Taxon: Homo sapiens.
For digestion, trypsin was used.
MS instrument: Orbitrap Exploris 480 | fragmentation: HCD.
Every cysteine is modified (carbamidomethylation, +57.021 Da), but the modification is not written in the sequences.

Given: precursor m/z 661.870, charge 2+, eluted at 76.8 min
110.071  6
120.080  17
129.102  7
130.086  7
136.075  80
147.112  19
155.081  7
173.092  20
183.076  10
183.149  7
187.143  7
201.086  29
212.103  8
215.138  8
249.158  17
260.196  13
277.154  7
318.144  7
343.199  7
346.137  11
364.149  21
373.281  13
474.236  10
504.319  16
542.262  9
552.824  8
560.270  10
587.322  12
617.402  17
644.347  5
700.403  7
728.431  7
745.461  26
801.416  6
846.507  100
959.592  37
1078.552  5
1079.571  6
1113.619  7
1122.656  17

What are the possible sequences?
{"EAYLTQLMIIK": 0.99}

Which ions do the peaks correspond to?
m/z 147.112: y1
m/z 260.196: y2
m/z 373.281: y3
m/z 504.319: y4
m/z 617.402: y5
m/z 745.461: y6
m/z 846.507: y7
m/z 959.592: y8
m/z 1122.656: y9
m/z 201.086: b2
m/z 364.149: b3
m/z 129.102: y1-H2O
m/z 130.086: y1-NH3
m/z 728.431: y6-NH3
m/z 552.824: y9-H2O++
m/z 183.076: b2-H2O
m/z 346.137: b3-H2O
m/z 560.270: b5-H2O
m/z 801.416: b7-H2O
m/z 173.092: a2
m/z 187.143: int(LT-CO)
m/z 215.138: int(LT)
m/z 249.158: int(YL-CO)
m/z 277.154: int(YL)
m/z 343.199: int(LTQ)
m/z 474.236: int(TQLM)
m/z 136.075: immonium Y

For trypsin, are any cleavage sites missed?
No, none.

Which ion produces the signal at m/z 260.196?
The signal at m/z 260.196 corresponds to y2, namely the last 2 residues (IK), charge 1+.